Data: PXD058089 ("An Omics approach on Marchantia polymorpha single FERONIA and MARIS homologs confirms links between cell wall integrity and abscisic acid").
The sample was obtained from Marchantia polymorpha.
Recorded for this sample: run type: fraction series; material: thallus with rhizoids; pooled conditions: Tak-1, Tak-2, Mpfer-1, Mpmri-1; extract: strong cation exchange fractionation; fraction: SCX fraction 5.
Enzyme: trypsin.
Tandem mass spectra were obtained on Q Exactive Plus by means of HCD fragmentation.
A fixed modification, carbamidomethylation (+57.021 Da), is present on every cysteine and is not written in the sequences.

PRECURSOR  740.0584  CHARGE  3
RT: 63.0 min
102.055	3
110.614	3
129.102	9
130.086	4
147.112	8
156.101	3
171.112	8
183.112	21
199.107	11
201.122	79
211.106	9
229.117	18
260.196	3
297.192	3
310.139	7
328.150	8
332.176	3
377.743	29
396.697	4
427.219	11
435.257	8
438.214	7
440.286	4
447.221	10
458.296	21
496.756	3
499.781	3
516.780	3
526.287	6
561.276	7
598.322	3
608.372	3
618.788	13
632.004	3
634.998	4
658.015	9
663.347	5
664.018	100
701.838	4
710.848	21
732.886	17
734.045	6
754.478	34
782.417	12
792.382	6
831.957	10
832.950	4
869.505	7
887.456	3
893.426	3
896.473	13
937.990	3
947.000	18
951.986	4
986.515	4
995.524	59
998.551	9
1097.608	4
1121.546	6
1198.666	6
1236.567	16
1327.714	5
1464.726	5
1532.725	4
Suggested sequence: EVPTEVVHETVEDPAKPTLK
Confidence: secure
Other possibilities: n/a
Calculated mass: 2217.1529 Da; Matched intensity: 78%; Backbone bonds with an ion: 15 of 19; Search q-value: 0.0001; Source protein: Uncharacterized protein (AXG93_3751s1060, A0A176W0X1); Location: 90-109; Precursor neutral mass: 2217.153 Da; Order not fixed by the main ion series: E1-V2, P14-K16, P17-T18
Ions assigned:
a1 102.055
y1-H2O 129.102
y1-NH3 130.086
y1 147.112
int PT-CO 171.112
int PT 199.107
a2 201.122
b2-H2O 211.106
b2 229.117
y2 260.196
int PAK 297.192
int PTE-H2O 310.139
int PTE 328.150
y7(2+) 377.743
b4 427.219
y8(2+) 435.257
y4-H2O 440.286
y4 458.296
y9(2+) 499.781
int PTEVV 526.287
b10(2+) 561.276
int PAKPTL 608.372
int PTEVVH 663.347
y18(3+) 664.018
y13(2+) 732.886
precursor-H2O(3+) 734.045
y7 754.478
y14(2+) 782.417
y15(2+) 831.957
y8 869.505
y16(2+) 896.473
y17-H2O(2+) 937.990
y17(2+) 947.000
y18-H2O(2+) 986.515
y18(2+) 995.524
y9 998.551
y10 1097.608
b10 1121.546
y11 1198.666
y12 1327.714